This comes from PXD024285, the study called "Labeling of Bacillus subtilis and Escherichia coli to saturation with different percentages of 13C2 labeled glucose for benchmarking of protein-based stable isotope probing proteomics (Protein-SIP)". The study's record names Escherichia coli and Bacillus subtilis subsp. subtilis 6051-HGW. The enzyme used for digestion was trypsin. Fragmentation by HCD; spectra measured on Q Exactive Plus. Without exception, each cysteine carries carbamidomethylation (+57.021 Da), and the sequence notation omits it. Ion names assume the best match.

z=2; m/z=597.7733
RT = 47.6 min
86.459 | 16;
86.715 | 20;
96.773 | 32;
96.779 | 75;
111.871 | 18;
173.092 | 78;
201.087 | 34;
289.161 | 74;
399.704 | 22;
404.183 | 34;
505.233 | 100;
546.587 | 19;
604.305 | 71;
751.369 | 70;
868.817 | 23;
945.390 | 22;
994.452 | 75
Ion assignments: 289.161 y3 +GGR, 404.183 y4 +N(deam), 505.233 y5 +T, 604.305 y6 +V, 751.369 y7 +F, 994.452 y10 +GGE, 201.087 b2 +AE, 945.390 b10-H2O, 173.092 a2
Hits:
#1 AEGGEFVTN(deam)GGR (confident, 99%)
Formula: C49H75N15O20
Theoretical neutral mass: 1193.5313 Da
Precursor error: +0.6 ppm
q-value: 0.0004
Organism: Bacillus subtilis
Order not shown by the fragments: A1-E2, G3-E5, G10-R12